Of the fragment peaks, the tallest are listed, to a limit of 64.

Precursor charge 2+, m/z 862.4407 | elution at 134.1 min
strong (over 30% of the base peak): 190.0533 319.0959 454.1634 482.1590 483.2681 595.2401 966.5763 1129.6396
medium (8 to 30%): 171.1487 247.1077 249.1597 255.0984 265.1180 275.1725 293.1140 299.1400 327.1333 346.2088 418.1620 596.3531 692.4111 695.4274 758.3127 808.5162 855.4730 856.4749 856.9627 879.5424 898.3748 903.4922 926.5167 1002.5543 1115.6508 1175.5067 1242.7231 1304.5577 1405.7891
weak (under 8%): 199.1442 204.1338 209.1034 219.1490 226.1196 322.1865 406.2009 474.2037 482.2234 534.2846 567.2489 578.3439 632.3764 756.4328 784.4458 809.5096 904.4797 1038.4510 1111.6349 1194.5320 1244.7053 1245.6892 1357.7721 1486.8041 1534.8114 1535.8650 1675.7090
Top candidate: (+42.01)-M(+15.99)EYIYSALVLHAAGK
Confidence: high
PTMs: acetylation on the N-terminus and oxidation on M1
Formula: C79H122N18O23S
Calculated monoisotopic mass: 1722.8651 Da
Precursor mass error: +1.0 ppm
Matched intensity: 74%
Bonds covered: 12 of 14
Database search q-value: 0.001
Fragment annotation: 319.0959 (b2); 1129.6396 (y11); 190.0533 (b1); 482.1590 (b3); 966.5763 (y10); 454.1634 (a3); 483.2681 (y5); 595.2401 (b4); 1242.7231 (y12); 596.3531 (y6); 879.5424 (y9); 265.1180 (internal EY-CO); 293.1140 (internal EY); 346.2088 (y4); 695.4274 (y7); 255.0984 (b2-CH4SO); 418.1620 (b3-CH4SO); 758.3127 (b5); 898.3748 (b7-H2O); 275.1725 (y3); 1405.7891 (y13); 1111.6349 (y11-H2O); 209.1034 (internal HA); 204.1338 (y2); 406.2009 (internal EYI); 322.1865 (internal LHA); 567.2489 (a4); 1534.8114 (y14)

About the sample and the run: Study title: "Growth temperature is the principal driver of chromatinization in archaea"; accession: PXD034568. Sample details: organism: Methanomassiliicoccus luminyensis; strain: DSM 25720; material: cells; extract: whole cell extract; time: 10 days growth. Digestion: trypsin. Fragmentation by HCD; spectra measured on Q Exactive.